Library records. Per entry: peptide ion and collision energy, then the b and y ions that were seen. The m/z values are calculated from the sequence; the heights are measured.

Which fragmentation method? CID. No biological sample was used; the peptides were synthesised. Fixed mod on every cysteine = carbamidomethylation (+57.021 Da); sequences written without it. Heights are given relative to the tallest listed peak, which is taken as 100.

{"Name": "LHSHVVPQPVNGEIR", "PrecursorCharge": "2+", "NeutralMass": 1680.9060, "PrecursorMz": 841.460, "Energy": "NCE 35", "ions": [[251.150, 2, "b2+"], [288.203, 3, "y2+"], [338.182, 2, "b3+"], [474.267, 2, "y4+"], [475.241, 4, "b4+"], [554.809, 1, "y10++"], [574.310, 22, "b5+"], [588.310, 5, "y5+"], [673.378, 64, "b6+"], [716.389, 16, "y13++"], [754.404, 2, "b14++"], [770.431, 2, "b7+"], [784.431, 14, "y7+"], [898.489, 7, "b8+"], [912.490, 1, "y8+"], [1009.543, 100, "y9+"], [1094.611, 1, "b10+"], [1108.611, 44, "y10+"], [1207.679, 11, "y11+"], [1208.653, 9, "b11+"], [1344.738, 8, "y12+"], [1394.718, 3, "b13+"], [1431.770, 5, "y13+"], [1507.802, 2, "b14+"]]}

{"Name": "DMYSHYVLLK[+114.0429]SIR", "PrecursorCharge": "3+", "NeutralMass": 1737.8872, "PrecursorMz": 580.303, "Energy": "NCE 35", "ions": [[175.119, 4, "y1+"], [247.075, 7, "b2+"], [288.203, 6, "y2+"], [309.190, 7, "y4++"], [365.732, 19, "y5++"], [375.235, 31, "y3+"], [399.150, 1, "b6++"], [410.138, 2, "b3+"], [422.274, 21, "y6++"], [448.684, 3, "b7++"], [471.808, 2, "y7++"], [497.170, 1, "b4+"], [505.226, 9, "b8++"], [553.340, 7, "y8++"], [561.768, 22, "b9++"], [617.373, 38, "y4+"], [621.870, 12, "y9++"], [634.229, 2, "b5+"], [665.385, 20, "y10++"], [682.837, 5, "b10++"], [726.353, 2, "b11++"], [730.457, 22, "y5+"], [746.917, 100, "y11++"], [782.895, 3, "b12++"], [797.292, 6, "b6+"], [843.541, 13, "y6+"], [896.361, 16, "b7+"], [942.609, 1, "y7+"], [1009.445, 18, "b8+"], [1105.673, 1, "y8+"], [1122.529, 11, "b9+"]]}

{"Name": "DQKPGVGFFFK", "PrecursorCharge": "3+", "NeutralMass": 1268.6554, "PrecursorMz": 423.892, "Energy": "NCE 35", "ions": [[147.113, 2, "y1+"], [221.128, 2, "y3++"], [244.093, 22, "b2+"], [294.181, 18, "y2+"], [313.169, 15, "b6++"], [323.173, 38, "y5++"], [341.680, 5, "b7++"], [372.188, 5, "b3+"], [401.218, 6, "y7++"], [415.214, 9, "b8++"], [441.250, 44, "y3+"], [449.745, 27, "y8++"], [488.748, 1, "b9++"], [513.792, 100, "y9++"], [526.262, 5, "b5+"], [562.282, 3, "b10++"], [577.821, 3, "y10++"], [588.318, 18, "y4+"], [625.330, 12, "b6+"], [645.340, 62, "y5+"], [682.352, 3, "b7+"], [898.482, 2, "y8+"]]}

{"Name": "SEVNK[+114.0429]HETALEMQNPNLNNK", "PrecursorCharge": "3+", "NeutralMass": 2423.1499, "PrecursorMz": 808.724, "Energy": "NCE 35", "ions": [[244.645, 2, "y4++"], [261.156, 5, "y2+"], [316.150, 2, "b3+"], [350.193, 1, "y6++"], [375.199, 16, "y3+"], [405.199, 2, "b6++"], [407.214, 1, "y7++"], [430.193, 2, "b4+"], [469.720, 1, "b7++"], [471.244, 6, "y8++"], [488.283, 9, "y4+"], [520.244, 3, "b8++"], [536.764, 6, "y9++"], [555.762, 9, "b9++"], [601.285, 4, "y10++"], [602.326, 8, "y5+"], [612.304, 22, "b10++"], [657.827, 3, "y11++"], [672.331, 4, "b5+"], [676.826, 39, "b11++"], [693.346, 5, "y12++"], [699.378, 100, "y6+"], [742.346, 31, "b12++"], [813.421, 8, "y7+"], [863.397, 46, "b14++"], [876.920, 4, "y15++"], [911.923, 5, "b15++"], [938.433, 3, "b7+"], [941.480, 25, "y8+"], [968.945, 12, "b16++"], [997.989, 4, "y16++"], [1025.487, 46, "b17++"], [1039.480, 4, "b8+"], [1055.011, 10, "y17++"], [1072.520, 24, "y9+"], [1082.508, 22, "b18++"], [1104.545, 5, "y18++"], [1110.517, 7, "b9+"], [1201.563, 15, "y10+"], [1223.601, 9, "b10+"], [1314.647, 2, "y11+"], [1352.644, 7, "b11+"], [1385.684, 2, "y12+"], [1483.685, 2, "b12+"]]}

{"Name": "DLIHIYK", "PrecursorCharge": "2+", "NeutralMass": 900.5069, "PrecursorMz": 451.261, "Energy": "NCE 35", "ions": [[147.113, 7, "y1+"], [229.118, 66, "b2+"], [280.663, 2, "y4++"], [310.176, 23, "y2+"], [337.205, 41, "y5++"], [342.202, 7, "b3+"], [378.208, 5, "b6++"], [393.747, 48, "y6++"], [423.260, 25, "y3+"], [479.261, 15, "b4+"], [560.319, 74, "y4+"], [592.345, 22, "b5+"], [673.403, 100, "y5+"], [755.409, 22, "b6+"]]}

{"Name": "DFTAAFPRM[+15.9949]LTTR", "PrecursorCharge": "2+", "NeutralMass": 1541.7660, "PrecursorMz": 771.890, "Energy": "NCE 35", "ions": [[364.150, 2, "b3+"], [445.747, 1, "y7++"], [506.225, 5, "b5+"], [554.800, 1, "y9++"], [590.319, 2, "y10++"], [637.334, 2, "y5+"], [640.843, 2, "y11++"], [653.293, 2, "b6+"], [714.377, 100, "y12++"], [750.346, 16, "b7+"], [906.447, 3, "b8+"], [1368.662, 4, "b12+"]]}

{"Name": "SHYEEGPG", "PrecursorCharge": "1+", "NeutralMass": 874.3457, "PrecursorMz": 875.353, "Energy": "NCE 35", "ions": [[359.156, 3, "y4+"], [388.162, 12, "b3+"], [517.204, 38, "b4+"], [646.247, 88, "b5+"], [651.262, 25, "y6+"], [703.268, 100, "b6+"], [800.321, 13, "b7+"]]}

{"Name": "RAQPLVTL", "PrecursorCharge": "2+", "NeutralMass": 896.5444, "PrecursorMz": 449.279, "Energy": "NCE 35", "ions": [[132.102, 3, "y1+"], [233.150, 60, "y2+"], [332.218, 5, "y3+"], [333.208, 4, "b6++"], [356.204, 11, "b3+"], [383.732, 37, "b7++"], [542.355, 12, "y5+"], [566.341, 9, "b5+"], [665.409, 100, "b6+"], [766.457, 23, "b7+"]]}

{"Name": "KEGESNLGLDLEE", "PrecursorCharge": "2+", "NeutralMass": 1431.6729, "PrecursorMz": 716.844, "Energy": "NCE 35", "ions": [[258.145, 2, "b2+"], [277.103, 9, "y2+"], [390.187, 7, "y3+"], [408.198, 1, "b8++"], [444.209, 7, "b4+"], [505.214, 18, "y4+"], [522.254, 4, "b10++"], [531.241, 4, "b5+"], [578.796, 13, "b11++"], [618.298, 7, "y5+"], [643.317, 100, "b12++"], [645.284, 13, "b6+"], [675.320, 32, "y6+"], [758.368, 49, "b7+"], [788.404, 11, "y7+"], [815.389, 12, "b8+"], [902.447, 4, "y8+"], [928.473, 65, "b9+"], [989.479, 7, "y9+"], [1043.500, 26, "b10+"], [1118.521, 3, "y10+"], [1156.584, 50, "b11+"], [1175.543, 3, "y11+"], [1285.627, 13, "b12+"], [1304.585, 1, "y12+"]]}

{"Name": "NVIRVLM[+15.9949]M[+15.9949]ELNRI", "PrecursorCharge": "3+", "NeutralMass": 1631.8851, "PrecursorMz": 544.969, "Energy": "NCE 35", "ions": [[214.119, 4, "b2+"], [288.203, 1, "y2+"], [327.203, 1, "b3+"], [396.208, 2, "y6++"], [402.246, 8, "y3+"], [421.749, 3, "b7++"], [469.725, 4, "y7++"], [483.304, 2, "b4+"], [495.267, 6, "b8++"], [515.330, 7, "y4+"], [526.267, 27, "y8++"], [559.788, 10, "b9++"], [575.802, 1, "y9++"], [582.372, 2, "b5+"], [616.331, 6, "b10++"], [644.373, 3, "y5+"], [653.852, 7, "y10++"], [695.456, 4, "b6+"], [710.394, 100, "y11++"], [751.403, 11, "b12++"], [759.928, 2, "y12++"], [791.408, 2, "y6+"], [842.492, 2, "b7+"]]}

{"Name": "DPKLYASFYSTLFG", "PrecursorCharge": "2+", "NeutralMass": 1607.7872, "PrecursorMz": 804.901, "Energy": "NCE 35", "ions": [[336.192, 2, "y3+"], [341.182, 3, "b3+"], [437.239, 1, "y4+"], [454.266, 4, "b4+"], [524.271, 6, "y5+"], [543.269, 2, "b9++"], [586.785, 3, "b10++"], [617.329, 12, "b5+"], [637.309, 4, "b11++"], [687.335, 12, "y6+"], [688.366, 21, "b6+"], [693.851, 42, "b12++"], [698.861, 15, "y12++"], [747.387, 8, "y13++"], [767.385, 100, "b13++"], [775.398, 13, "b7+"], [834.403, 4, "y7+"], [921.435, 6, "y8+"], [922.467, 16, "b8+"], [992.472, 5, "y9+"], [1085.530, 15, "b9+"], [1155.536, 3, "y10+"], [1172.562, 4, "b10+"], [1268.620, 2, "y11+"], [1273.610, 6, "b11+"], [1386.694, 20, "b12+"]]}

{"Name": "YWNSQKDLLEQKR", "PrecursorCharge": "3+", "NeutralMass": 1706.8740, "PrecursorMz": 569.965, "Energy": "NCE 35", "ions": [[175.119, 2, "y1+"], [303.214, 1, "y2+"], [337.203, 3, "y5++"], [350.150, 10, "b2+"], [393.745, 16, "y6++"], [431.272, 5, "y3+"], [451.259, 2, "y7++"], [461.706, 2, "b7++"], [464.193, 2, "b3+"], [515.306, 10, "y8++"], [518.248, 2, "b8++"], [551.225, 6, "b4+"], [560.315, 14, "y4+"], [579.336, 1, "y9++"], [622.852, 10, "y10++"], [673.399, 8, "y5+"], [679.873, 100, "y11++"], [772.913, 19, "y12++"], [786.483, 3, "y6+"], [901.510, 2, "y7+"], [922.405, 9, "b7+"], [1035.489, 3, "b8+"]]}

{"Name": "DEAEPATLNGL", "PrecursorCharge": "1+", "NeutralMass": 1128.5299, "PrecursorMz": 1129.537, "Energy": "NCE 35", "ions": [[445.157, 2, "b4+"], [517.298, 6, "y5+"], [613.246, 5, "b6+"], [685.388, 100, "y7+"], [714.294, 13, "b7+"], [814.430, 11, "y8+"], [827.378, 50, "b8+"], [885.468, 7, "y9+"], [941.421, 30, "b9+"], [998.443, 16, "b10+"]]}

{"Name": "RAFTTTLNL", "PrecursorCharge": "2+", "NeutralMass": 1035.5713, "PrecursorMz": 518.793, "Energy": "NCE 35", "ions": [[228.146, 15, "b2+"], [246.145, 43, "y2+"], [339.682, 1, "b6++"], [359.229, 11, "y3+"], [375.214, 8, "b3+"], [396.224, 26, "b7++"], [453.246, 72, "b8++"], [460.277, 9, "y4+"], [476.262, 10, "b4+"], [561.324, 5, "y5+"], [577.309, 17, "b5+"], [662.372, 6, "y6+"], [678.357, 41, "b6+"], [791.441, 100, "b7+"], [809.440, 1, "y7+"], [905.484, 32, "b8+"]]}